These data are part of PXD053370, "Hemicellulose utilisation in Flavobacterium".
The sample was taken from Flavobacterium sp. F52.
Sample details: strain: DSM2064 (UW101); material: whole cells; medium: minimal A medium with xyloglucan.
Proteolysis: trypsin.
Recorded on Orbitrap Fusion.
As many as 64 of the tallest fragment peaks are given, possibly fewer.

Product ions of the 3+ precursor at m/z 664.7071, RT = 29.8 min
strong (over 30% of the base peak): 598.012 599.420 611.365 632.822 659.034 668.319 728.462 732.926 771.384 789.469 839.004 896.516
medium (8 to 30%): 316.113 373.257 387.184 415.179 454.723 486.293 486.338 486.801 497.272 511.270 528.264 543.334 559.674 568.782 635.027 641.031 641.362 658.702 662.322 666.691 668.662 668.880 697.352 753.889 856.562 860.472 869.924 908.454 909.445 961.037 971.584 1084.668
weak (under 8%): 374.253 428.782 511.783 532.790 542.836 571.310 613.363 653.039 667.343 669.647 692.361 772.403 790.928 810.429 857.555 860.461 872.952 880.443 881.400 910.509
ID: AEDVIKDHIDKELIVVR
Estimated probability: 99%
Mods: none
Molecular formula: C88H150N24O28
Calculated mass: 1991.1051 Da
Backbone bonds with an ion: 14 of 16
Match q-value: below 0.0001
Precursor neutral mass: 1991.099 Da
Interpreted peaks: b3 (316.113), y3 (373.257), a4 (387.184), b4 (415.179), y7²⁺ (428.782), b8²⁺ (454.723), y8²⁺ (486.293), y4 (486.338), b9²⁺ (511.270), b5 (528.264), y9²⁺ (542.836), y14³⁺ (559.674), b10²⁺ (568.782), y15³⁺ (598.012), y5 (599.420), y10²⁺ (611.365), b11²⁺ (632.822), y16³⁺ (641.031), y16³⁺ iso1 (641.362), p-H2O³⁺ (658.702), p-NH3³⁺ (659.034), y11²⁺ (668.880), b12²⁺ (697.352), y6 (728.462), y12²⁺ (732.926), b13²⁺ (753.889), b7 (771.384), y13²⁺ (789.469), b14²⁺ (810.429), y14²⁺ (839.004), y7 (856.562), y15²⁺ (896.516), y16²⁺ (961.037), y8 (971.584), y9 (1084.668)